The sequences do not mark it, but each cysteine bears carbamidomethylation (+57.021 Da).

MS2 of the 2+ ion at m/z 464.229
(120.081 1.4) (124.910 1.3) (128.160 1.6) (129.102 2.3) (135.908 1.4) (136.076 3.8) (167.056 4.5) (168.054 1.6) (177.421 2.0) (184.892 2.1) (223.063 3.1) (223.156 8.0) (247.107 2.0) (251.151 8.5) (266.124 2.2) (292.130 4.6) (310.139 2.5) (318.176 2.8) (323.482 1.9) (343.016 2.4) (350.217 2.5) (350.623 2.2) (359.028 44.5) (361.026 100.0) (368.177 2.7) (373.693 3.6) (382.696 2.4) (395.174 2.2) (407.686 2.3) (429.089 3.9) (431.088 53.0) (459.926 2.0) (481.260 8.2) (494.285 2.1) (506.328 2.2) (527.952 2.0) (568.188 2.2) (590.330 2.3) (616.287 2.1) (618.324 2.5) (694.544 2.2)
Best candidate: HLVMHQY
Match confidence: 45%
Alternatives: nothing close
Matched peaks:
| m/z | ion |
|---|---|
| 136.076 | imm(Y) |
| 223.156 | a2+ |
| 251.151 | b2+ |
| 292.130 | y2-H2O+ |
| 310.139 | y2+ |
| 350.217 | b3+ |
| 373.693 | b6++ |
| 481.260 | b4+ |
| 618.324 | b5+ |

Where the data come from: The study's record names Spodoptera frugiperda and Trichoplusia ni. Recorded for this sample: strain: High Five; material: cells; extract: tryptic peptides, high pH reversed-phase prefractionated; method: MaxQuant Andromeda peak list, HCD FTMS. Protein digestion was performed with trypsin. Processing: isotope clusters collapsed and converted to charge 1; other peaks left as measured.